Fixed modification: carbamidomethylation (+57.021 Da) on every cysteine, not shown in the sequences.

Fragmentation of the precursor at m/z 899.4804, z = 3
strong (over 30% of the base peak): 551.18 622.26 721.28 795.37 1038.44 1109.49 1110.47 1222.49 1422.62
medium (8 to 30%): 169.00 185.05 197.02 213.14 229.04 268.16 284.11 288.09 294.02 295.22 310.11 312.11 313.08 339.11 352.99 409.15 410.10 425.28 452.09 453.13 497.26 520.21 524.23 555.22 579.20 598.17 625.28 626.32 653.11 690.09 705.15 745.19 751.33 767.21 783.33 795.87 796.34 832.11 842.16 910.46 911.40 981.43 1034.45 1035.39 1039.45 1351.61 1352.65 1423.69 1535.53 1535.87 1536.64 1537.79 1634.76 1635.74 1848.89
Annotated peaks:
  185.05 a_2
  213.14 y_3^2+ or b_2
  284.11 a_3
  288.09 y_2
  294.02 b_3-H2O
  312.11 b_3
  425.28 y_3 or b_8^2+
  520.21 b_5-H2O or y_10^2+
  524.23 y_4
  555.22 y_11^2+
  625.28 y_5
  653.11 b_6
  721.28 y_6-NH3
  795.37 y_7
  795.87 y_24^3+
  910.46 y_8
  981.43 y_9
  1034.45 a_11
  1038.44 y_10
  1039.45 y_10 13C
  1109.49 y_11
  1110.47 y_11 13C
  1222.49 y_12
  1351.61 y_13
  1352.65 y_13 13C
  1422.62 y_14
  1423.69 y_14 13C
  1535.87 y_15
  1634.76 y_16
  1635.74 y_16 13C
What it could be:
  [Gln->pyro-Glu]-QTVEPDPVAAAVLAELAGADGITVHLR | 0.99
Modified residues: cyclisation to pyroglutamate on the N-terminus | Error: +0.5 ppm | Share of listed intensity explained: 56% | Bond coverage: 15 of 26 | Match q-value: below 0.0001 | Taxon: Trichodesmium erythraeum | Neutral mass: 2695.419 Da | Order taken from the database: Q1-V3, E4-D6, P7-A11, G21-I22, V24-H25, L26-R27

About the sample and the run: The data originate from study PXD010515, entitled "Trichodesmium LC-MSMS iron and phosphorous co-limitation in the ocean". The sample under study is from Trichodesmium erythraeum IMS101. Sample details: strain: IMS101. The proteins underwent trypsin digestion. Instrument: Orbitrap Fusion. Fragment masses are of low resolution, good to about 0.5 m/z.